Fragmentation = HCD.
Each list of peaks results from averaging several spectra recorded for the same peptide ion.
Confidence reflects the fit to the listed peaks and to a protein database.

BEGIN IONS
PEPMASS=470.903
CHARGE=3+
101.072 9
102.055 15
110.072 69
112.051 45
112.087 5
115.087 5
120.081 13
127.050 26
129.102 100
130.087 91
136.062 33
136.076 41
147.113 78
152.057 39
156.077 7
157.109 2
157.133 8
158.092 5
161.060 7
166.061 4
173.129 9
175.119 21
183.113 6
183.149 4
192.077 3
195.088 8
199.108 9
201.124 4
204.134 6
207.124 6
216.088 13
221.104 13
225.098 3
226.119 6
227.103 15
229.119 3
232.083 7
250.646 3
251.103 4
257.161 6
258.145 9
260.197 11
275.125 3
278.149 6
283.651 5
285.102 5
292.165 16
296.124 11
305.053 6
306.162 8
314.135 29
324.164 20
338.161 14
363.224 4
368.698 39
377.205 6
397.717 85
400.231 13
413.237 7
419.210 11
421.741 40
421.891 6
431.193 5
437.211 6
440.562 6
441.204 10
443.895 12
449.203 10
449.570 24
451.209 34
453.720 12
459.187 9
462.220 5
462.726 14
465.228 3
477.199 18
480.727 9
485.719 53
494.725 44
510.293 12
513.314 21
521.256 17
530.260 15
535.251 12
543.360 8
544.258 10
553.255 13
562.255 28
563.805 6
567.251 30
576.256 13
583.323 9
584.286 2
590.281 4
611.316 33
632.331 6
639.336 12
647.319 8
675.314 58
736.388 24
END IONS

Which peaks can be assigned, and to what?
147.113 (y1); 260.197 (y2); 510.293 (y4); 639.336 (y5); 736.388 (y6); 368.698 (y6++); 563.805 (y9++); 632.331 (y10++); 421.891 (y10+++); 285.102 (b2); 441.204 (b3); 221.104 (b3++); 675.314 (b5); 338.161 (b5++); 451.209 (b7++); 494.725 (b8++); 576.256 (b9++); 129.102 (y1-H2O); 130.087 (y1-NH3); 377.205 (b3-CH4SO); 611.316 (b5-CH4SO); 485.719 (b8-H2O++); 567.251 (b9-H2O++); 647.319 (a5); 449.570 (parent-CH4SO+++); 465.228 (parent-NH3+++); 296.124 (int. PES-H2O); 314.135 (int. PES); 477.199 (int. PESY); 590.281 (int. PESYI); 102.055 (imm E); 110.072 (imm H); 112.087 (imm R-NH3); 136.076 (imm Y)

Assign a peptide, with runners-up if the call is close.
M(+15.99)HRPHPESYIK
Probability correct: 0.99
Could also be: none